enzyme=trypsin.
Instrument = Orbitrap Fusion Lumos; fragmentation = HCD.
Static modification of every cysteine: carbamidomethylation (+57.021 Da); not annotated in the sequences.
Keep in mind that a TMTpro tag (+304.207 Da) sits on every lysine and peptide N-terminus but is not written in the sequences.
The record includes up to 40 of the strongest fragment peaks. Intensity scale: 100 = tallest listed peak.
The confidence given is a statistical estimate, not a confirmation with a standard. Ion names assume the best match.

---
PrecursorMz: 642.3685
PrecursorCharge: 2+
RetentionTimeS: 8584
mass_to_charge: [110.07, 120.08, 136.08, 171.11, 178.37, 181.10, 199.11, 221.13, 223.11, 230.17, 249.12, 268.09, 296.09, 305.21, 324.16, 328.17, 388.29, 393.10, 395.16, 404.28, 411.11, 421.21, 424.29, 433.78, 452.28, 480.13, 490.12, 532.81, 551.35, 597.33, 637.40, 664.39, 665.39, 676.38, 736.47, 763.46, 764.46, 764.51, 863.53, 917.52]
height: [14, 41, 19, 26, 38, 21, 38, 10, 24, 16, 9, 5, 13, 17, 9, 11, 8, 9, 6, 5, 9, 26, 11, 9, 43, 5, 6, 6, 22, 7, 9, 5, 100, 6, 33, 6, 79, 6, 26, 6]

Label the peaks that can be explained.
120.08 (F immonium) | 171.11 (internal PT-CO) | 181.10 (internal PT-H2O) | 199.11 (internal PT) | 221.13 (internal TF-CO) | 223.11 (y2) | 249.12 (internal TF) | 305.21 (whole tag) | 324.16 (y3) | 421.21 (y4) | 424.29 (a1) | 452.28 (b1) | 551.35 (b2) | 637.40 (a3) | 665.39 (b3) | 736.47 (a4) | 764.46 (b4) | 863.53 (b5)

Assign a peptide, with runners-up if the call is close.
FVNVVPTFG, near certain, 99%

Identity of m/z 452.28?
The peak at m/z 452.28 comes from b1, that is, the first residue (F), charge 1+.

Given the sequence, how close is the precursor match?
The theoretical m/z is 642.3696, which gives an error of -1.7 ppm.

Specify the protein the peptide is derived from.
Ubiquitin-like FUBI-ribosomal protein eS30 fusion protein (Fau, P62862), residues 116 to 124.

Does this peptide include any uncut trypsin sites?
No missed sites.